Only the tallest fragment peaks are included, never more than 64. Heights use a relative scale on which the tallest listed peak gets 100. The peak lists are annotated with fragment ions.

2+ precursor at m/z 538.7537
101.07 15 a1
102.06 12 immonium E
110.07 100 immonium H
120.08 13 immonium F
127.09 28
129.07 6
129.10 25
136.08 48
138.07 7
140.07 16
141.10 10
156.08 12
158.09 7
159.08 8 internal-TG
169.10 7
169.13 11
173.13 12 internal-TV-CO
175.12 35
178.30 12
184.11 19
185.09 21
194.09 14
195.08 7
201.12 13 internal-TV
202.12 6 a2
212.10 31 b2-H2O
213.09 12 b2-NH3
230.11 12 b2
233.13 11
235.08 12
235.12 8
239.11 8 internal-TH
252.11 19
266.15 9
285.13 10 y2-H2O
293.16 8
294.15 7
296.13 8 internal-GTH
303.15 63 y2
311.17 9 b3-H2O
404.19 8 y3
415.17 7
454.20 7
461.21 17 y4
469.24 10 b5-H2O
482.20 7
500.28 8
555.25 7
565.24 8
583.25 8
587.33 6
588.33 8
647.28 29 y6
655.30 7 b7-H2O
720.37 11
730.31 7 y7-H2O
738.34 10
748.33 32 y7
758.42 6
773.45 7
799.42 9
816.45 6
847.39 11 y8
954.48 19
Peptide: QTVTGEGTHF [99%]
Mods: none | Theoretical neutral mass: 1075.4934 Da | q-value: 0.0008 | Order not fixed by the main ion series: Q1-T2, G5-E6, H9-F10

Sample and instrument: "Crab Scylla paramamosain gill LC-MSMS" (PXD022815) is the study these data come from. organism=Scylla paramamosain. Proteins were cut into peptides with trypsin. Fragment spectra were generated by HCD and measured on Orbitrap Fusion Lumos.